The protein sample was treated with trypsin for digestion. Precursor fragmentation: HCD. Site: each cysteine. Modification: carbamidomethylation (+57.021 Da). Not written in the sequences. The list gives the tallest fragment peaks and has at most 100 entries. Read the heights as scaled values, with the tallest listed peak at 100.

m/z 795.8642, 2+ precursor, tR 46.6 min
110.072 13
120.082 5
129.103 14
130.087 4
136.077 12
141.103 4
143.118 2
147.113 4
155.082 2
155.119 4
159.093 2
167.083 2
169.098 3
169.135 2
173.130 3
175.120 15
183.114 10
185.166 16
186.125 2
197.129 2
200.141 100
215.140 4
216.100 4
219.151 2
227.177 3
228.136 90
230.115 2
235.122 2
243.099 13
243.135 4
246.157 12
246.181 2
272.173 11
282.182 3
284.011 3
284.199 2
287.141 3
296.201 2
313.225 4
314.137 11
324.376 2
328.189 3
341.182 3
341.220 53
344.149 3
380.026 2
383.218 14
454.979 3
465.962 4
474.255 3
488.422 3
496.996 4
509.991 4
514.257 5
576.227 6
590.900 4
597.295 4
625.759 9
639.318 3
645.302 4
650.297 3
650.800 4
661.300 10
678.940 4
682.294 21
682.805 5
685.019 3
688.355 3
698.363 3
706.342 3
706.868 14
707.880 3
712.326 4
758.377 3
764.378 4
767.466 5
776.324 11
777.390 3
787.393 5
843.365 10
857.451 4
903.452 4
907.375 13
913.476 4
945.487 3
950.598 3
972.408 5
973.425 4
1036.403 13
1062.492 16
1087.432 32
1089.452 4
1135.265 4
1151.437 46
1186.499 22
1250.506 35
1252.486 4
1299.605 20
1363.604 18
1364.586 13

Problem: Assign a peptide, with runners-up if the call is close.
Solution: NILVDEMDM[Oxidation]MHAR (prob. 0.90)

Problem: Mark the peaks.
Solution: {"110.072": "Imm-H", "175.120": "y1", "200.141": "a2", "227.177": "int(IL)", "228.136": "b2", "246.157": "y2", "313.225": "a3", "328.189": "int(LVD)", "341.220": "b3", "344.149": "int(VDE)", "383.218": "y3", "514.257": "y4", "576.227": "y9²⁺", "597.295": "y5-CH4SO", "625.759": "y10²⁺", "650.297": "y11-CH4SO²⁺", "650.800": "y11-CH4SO²⁺ iso1", "661.300": "y5", "682.294": "y11²⁺", "712.326": "y6-CH4SO", "776.324": "y6", "843.365": "y7-CH4SO", "907.375": "y7", "972.408": "y8-CH4SO", "1036.403": "y8", "1087.432": "y9-CH4SO", "1151.437": "y9", "1250.506": "y10", "1363.604": "y11"}

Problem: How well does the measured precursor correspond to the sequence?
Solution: Error in ppm: +8.7 (calculated m/z 795.8573).

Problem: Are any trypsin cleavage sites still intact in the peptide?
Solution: No, none.

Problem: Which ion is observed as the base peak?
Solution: Identity of m/z 200.141: a2 - the first 2 residues (NI), charge 1+, minus CO.